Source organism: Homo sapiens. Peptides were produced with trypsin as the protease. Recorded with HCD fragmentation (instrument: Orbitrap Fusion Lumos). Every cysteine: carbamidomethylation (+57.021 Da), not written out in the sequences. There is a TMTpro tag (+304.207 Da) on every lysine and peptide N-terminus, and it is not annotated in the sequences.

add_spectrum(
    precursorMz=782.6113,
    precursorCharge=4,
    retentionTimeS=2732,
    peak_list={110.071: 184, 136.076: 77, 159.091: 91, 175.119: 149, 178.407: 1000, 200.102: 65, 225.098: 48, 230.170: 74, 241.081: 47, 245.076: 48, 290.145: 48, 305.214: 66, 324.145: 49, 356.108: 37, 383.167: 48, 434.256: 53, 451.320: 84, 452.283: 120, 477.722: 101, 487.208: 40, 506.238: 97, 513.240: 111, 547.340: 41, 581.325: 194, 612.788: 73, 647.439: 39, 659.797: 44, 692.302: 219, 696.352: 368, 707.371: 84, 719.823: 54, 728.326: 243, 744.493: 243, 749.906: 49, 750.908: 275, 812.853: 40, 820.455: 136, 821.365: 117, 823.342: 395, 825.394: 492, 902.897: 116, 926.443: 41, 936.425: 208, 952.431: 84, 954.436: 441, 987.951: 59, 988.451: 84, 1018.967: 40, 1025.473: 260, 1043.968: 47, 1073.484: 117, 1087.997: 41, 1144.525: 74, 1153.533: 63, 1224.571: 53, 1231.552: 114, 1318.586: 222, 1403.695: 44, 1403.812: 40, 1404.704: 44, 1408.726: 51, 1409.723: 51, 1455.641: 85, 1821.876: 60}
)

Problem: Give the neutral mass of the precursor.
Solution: Multiplying (m/z − 1.00728) by 4 gives a neutral mass of 3126.416 Da.

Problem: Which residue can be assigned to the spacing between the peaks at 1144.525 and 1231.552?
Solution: The observed gap, 87.027, agrees with the residue mass of serine (S), 87.032.

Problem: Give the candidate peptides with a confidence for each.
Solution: FEDEEAQAVYWHSSAHIMGEAMER
Confidence: high, 99%

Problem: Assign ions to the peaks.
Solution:
immonium H: 110.071
immonium Y: 136.076
immonium W: 159.091
y(1): 175.119
int. AQ: 200.102
int. HS: 225.098
int. ED: 245.076
intact tag: 305.214
int. WH: 324.145
int. HSSA: 383.167
b(1): 452.283
int. YWH: 487.208
y(4): 506.238
b(2): 581.325
y(12)^2: 659.797
y(6): 692.302
b(3): 696.352
y(13)^2: 728.326
y(14)-17^2: 812.853
y(14)^2: 821.365
y(7): 823.342
b(4): 825.394
y(15)^2: 902.897
a(5): 926.443
y(8): 936.425
y(16)^2: 952.431
b(5): 954.436
y(17)^2: 987.951
y(17)^2 iso1: 988.451
b(15)-18^2: 1018.967
b(6): 1025.473
y(9): 1073.484
b(16)-17^2: 1087.997
y(10): 1144.525
b(7): 1153.533
b(8): 1224.571
y(11): 1231.552
y(12): 1318.586
y(13): 1455.641

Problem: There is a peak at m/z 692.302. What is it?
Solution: The ion y(6) accounts for m/z 692.302: the last 6 residues (GEAMER), charge 1+.